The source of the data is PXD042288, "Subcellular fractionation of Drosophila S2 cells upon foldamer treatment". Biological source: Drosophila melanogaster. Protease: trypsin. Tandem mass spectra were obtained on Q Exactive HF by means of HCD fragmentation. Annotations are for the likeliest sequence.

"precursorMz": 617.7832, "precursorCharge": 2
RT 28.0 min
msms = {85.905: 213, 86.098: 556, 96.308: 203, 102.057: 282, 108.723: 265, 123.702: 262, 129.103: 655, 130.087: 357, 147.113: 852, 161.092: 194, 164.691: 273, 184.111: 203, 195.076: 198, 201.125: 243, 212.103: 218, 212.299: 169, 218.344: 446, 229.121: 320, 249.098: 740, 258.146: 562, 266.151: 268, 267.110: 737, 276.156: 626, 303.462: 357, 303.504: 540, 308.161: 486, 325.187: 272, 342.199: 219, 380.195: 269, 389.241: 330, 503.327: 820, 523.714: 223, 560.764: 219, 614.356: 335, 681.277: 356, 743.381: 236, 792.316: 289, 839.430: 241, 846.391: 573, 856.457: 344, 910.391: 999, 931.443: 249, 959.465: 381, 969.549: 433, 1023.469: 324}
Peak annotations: 147.113 y1 +K, 276.156 y2 +E, 681.277 y5 +M(ox)EE, 910.391 y7 +TQ, 1023.469 y8 +L, 560.764 y9^2 +P, 212.103 b2 +NP, 325.187 b3 +L, 129.103 y1-18, 130.087 y1-17, 258.146 y2-18, 792.316 y6-17, 846.391 y7-64, 959.465 y8-64, 195.076 b2-17, 308.161 b3-17, 184.111 a2, 86.098 immonium L/I, 102.057 immonium E
Interpretation: NPLTQM(ox)EEEK - almost certain
Monoisotopic mass: 1233.5547 Da; Error: -2.3 ppm; Explained intensity: 48%; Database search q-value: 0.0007; Protein's organism: Drosophila melanogaster; Observed mass: 1233.552 Da